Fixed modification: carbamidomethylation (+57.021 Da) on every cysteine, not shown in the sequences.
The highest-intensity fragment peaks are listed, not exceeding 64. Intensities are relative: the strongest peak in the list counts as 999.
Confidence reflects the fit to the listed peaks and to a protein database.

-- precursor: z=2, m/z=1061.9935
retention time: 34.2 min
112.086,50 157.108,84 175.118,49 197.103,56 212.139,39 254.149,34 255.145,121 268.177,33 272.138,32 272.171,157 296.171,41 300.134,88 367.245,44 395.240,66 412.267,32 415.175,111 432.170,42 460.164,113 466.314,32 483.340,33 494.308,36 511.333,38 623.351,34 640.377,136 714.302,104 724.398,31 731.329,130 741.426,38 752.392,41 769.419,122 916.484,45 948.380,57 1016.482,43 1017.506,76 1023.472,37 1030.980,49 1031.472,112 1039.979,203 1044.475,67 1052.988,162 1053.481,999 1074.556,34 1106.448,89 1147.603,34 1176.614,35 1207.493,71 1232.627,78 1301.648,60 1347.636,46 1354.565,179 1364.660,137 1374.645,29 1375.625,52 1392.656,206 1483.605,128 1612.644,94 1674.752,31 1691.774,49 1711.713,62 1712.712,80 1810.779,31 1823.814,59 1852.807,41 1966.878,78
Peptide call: RGVVVEEFTGTGCPW(+15.99)CPR - 0.65; else RGVVVEEFTGTGCP(+15.99)WCPR - 0.05
Peak identities (best match):
112.086,50[immonium R-NH3] 157.108,84[y1-H2O] 175.118,49[y1] 197.103,56[b2-NH3] 212.139,39[?] 254.149,34[?] 255.145,121[y2-NH3] 268.177,33[?] 272.138,32[int(PW(+15.99)-CO)] 272.171,157[y2] 296.171,41[b3-NH3] 300.134,88[int(PW(+15.99))] 367.245,44[?] 395.240,66[b4-NH3] 412.267,32[b4] 415.175,111[y3-NH3] 432.170,42[?] 460.164,113[int(CPW(+15.99))] 466.314,32[?] 483.340,33[a5] 494.308,36[b5-NH3] 511.333,38[b5] 623.351,34[b6-NH3] 640.377,136[b6] 714.302,104[y5-NH3] 724.398,31[?] 731.329,130[y5] 741.426,38[a7] 752.392,41[b7-NH3] 769.419,122[b7] 916.484,45[b8] 948.380,57[y7] 1016.482,43[?] 1017.506,76[?] 1023.472,37[?] 1030.980,49[?] 1031.472,112[?] 1039.979,203[?] 1044.475,67[?] 1052.988,162[precursor-H2O++] 1053.481,999[precursor-NH3++] 1074.556,34[b10] 1106.448,89[y9] 1147.603,34[?] 1176.614,35[?] 1207.493,71[y10] 1232.627,78[b12] 1301.648,60[?] 1347.636,46[?] 1354.565,179[y11] 1364.660,137[a13] 1374.645,29[b13-H2O] 1375.625,52[b13-NH3] 1392.656,206[b13] 1483.605,128[y12] 1612.644,94[y13] 1674.752,31[b15-NH3] 1691.774,49[b15] 1711.713,62[y14] 1712.712,80[y14 isotope] 1810.779,31[y15] 1823.814,59[?] 1852.807,41[?] 1966.878,78[y17]

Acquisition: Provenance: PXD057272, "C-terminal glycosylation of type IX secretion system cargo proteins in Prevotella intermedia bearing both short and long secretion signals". Sampled organism(s): Prevotella intermedia ATCC 25611 = DSM 20706. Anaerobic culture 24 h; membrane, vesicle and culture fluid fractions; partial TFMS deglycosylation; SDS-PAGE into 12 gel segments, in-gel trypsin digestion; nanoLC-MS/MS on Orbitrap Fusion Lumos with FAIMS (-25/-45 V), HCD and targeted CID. Conditions of this sample: strain: ATCC 25611; medium: brain-heart infusion and tryptic soy broth with hemin, vitamin K and cysteine; time: 24 h growth. Digestion: trypsin. Run on Orbitrap Fusion Lumos.